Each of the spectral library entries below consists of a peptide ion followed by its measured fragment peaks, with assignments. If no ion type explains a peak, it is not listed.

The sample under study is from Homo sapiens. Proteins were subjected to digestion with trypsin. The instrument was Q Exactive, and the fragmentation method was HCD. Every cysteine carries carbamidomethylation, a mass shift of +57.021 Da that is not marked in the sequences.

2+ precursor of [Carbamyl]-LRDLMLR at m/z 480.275
112.087 205 imm. R-NH3
129.102 416 a1
157.096 127 b1
158.092 300 y1-NH3
175.119 999 y1
271.175 175 y2-NH3
288.202 158 y2
313.197 80 b2
385.218 90 int RDL
411.198 123 b3-NH3
419.242 155 y3
428.224 295 b3
471.763 615 precursor-NH3^2+
513.313 72 a4
532.326 324 y4
541.309 212 b4
629.342 105 y5-H2O
644.355 114 a5
647.353 371 y5
672.349 281 b5
757.439 129 a6
785.430 126 b6
786.428 247 y6-NH3
Confidence in the match: strong, 90%

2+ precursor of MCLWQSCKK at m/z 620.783
129.102 999 y1-H2O
130.086 280 y1-NH3
133.043 215 imm. C(cam)
147.113 353 y1
159.091 425 imm. W
292.078 428 b2
522.270 200 y4
650.327 163 y5
836.406 352 y6
949.491 284 y7
Confidence in the match: very strong, 99%

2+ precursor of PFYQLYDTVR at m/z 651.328
112.087 180 imm. R-NH3
120.081 589 imm. F
136.076 898 imm. Y
158.092 223 y1-NH3
173.128 142 int TV-CO
175.119 589 y1
201.123 128 int TV
217.133 999 a2
245.128 570 b2
292.129 148 int YQ
375.234 282 y3
408.192 188 b3
766.408 328 y6
894.467 297 y7
1057.530 666 y8
1204.600 229 y9
Confidence in the match: very strong, 99%

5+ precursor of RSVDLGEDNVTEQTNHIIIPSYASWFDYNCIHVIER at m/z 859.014
110.071 676 imm. H
120.081 252 imm. F
136.076 936 imm. Y
159.091 791 imm. W
167.081 140 int PS-H2O
175.119 284 y1
185.092 219 int PS
246.124 169 int SW-CO
274.119 164 int SW
417.245 223 y3
458.235 329 b4
516.314 188 y4
543.264 209 b10^2+
571.321 155 b5
653.373 366 y5
659.813 213 y10^2+
719.667 556 y17^3+
733.348 524 y11^2+
757.378 218 b7
826.388 212 y12^2+
855.614 178 precursor-NH3^5+
855.814 226 precursor-NH3^5+ M+1
856.015 226 precursor-NH3^5+ M+2
856.218 175 precursor-NH3^5+ M+3
869.905 333 y13^2+
872.409 280 b8
898.415 287 b16^2+
905.422 170 y14^2+
926.487 139 y7
954.956 359 b17^2+
986.453 348 b9
1011.498 758 b18^2+
1040.528 174 y8
1068.045 999 b19^2+
1079.003 580 y17^2+
1203.590 136 y9
1318.619 159 y10
Confidence in the match: very strong, 99%